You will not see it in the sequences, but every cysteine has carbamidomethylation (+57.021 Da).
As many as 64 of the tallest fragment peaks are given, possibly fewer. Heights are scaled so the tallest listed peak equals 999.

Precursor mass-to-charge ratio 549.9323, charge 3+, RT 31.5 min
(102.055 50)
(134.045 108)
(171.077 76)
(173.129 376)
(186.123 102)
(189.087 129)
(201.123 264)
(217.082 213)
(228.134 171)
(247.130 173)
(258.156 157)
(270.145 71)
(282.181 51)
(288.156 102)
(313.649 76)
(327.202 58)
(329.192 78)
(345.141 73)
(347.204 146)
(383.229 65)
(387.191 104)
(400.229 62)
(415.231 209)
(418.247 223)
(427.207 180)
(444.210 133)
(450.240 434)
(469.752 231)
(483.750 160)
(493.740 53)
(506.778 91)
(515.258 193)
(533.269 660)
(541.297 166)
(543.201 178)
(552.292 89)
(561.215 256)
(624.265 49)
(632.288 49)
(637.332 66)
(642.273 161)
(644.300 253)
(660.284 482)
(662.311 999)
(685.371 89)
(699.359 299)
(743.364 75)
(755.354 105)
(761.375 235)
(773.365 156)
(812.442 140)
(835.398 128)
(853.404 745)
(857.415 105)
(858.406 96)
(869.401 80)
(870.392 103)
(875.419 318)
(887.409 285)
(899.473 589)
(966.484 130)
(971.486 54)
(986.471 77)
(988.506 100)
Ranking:
* TDSEGAVLNVEDAATR, probability 99%
Modifications: none
Calculated monoisotopic mass: 1646.7748 Da
Precursor error: +0.2 ppm
Share of listed intensity explained: 52%
Stretches of unproven order: T1-D2, S3-A6, D12-A13, A14-R16
Marked peaks: 102.055 (Imm-E), 189.087 (a2), 217.082 (b2), 228.134 (int LN), 258.156 (y2-H2O), 327.202 (int VLN), 329.192 (y3-H2O), 345.141 (int SEGA), 347.204 (y3), 400.229 (y4-H2O), 515.258 (y5-H2O), 533.269 (y5), 543.201 (b6-H2O), 561.215 (b6), 632.288 (a7), 642.273 (b7-H2O), 644.300 (y6-H2O), 660.284 (b7), 662.311 (y6), 743.364 (y7-H2O), 755.354 (b8-H2O), 761.375 (y7), 773.365 (b8), 857.415 (y8-H2O), 858.406 (y8-NH3), 869.401 (b9-H2O), 870.392 (b9-NH3), 875.419 (y8), 887.409 (b9), 971.486 (y9-NH3), 986.471 (b10), 988.506 (y9)

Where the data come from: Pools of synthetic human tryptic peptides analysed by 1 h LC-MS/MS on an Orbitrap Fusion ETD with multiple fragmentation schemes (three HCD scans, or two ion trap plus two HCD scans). The sample: run type: standard. Fragmentation mode: HCD. Origin: chemical peptide synthesis.